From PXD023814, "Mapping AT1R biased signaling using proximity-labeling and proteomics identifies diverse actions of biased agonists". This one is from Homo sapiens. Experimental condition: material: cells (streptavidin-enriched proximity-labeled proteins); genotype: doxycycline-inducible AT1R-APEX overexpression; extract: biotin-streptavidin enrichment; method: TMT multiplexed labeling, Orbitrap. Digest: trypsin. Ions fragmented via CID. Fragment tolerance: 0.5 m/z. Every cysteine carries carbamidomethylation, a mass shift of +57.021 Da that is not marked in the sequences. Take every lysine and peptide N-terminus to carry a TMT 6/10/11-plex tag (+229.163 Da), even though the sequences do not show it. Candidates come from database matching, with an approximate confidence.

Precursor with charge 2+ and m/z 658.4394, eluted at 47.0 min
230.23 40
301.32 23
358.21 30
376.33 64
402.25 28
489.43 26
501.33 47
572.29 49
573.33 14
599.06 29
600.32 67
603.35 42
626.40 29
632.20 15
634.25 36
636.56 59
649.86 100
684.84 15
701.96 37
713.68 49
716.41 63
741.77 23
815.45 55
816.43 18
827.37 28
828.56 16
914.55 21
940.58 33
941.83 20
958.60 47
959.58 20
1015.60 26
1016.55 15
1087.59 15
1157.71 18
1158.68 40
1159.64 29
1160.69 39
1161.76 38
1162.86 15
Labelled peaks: 376.33 y1 +K | 489.43 y2 +I | 603.35 y3 +N | 716.41 y4 +L | 815.45 y5 +V | 914.55 y6 +V | 1015.60 y7 +T | 301.32 b1 +A | 402.25 b2 +T | 501.33 b3 +V | 600.32 b4 +V | 713.68 b5 +L | 827.37 b6 +N | 940.58 b7 +I | 358.21 y1-18 | 816.43 y5 M+1 | 828.56 b6 M+1 | 1016.55 y7 M+1
Putative IDs: {"ATVVLNIK": 0.99}
Formula: C55[13C]8H112N12[15N]2O15; Explained intensity: 47%; Backbone bonds with an ion: 7 of 7; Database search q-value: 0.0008; Organism: Homo sapiens; Measured neutral mass: 1314.864 Da; Residues whose order the peaks leave open: none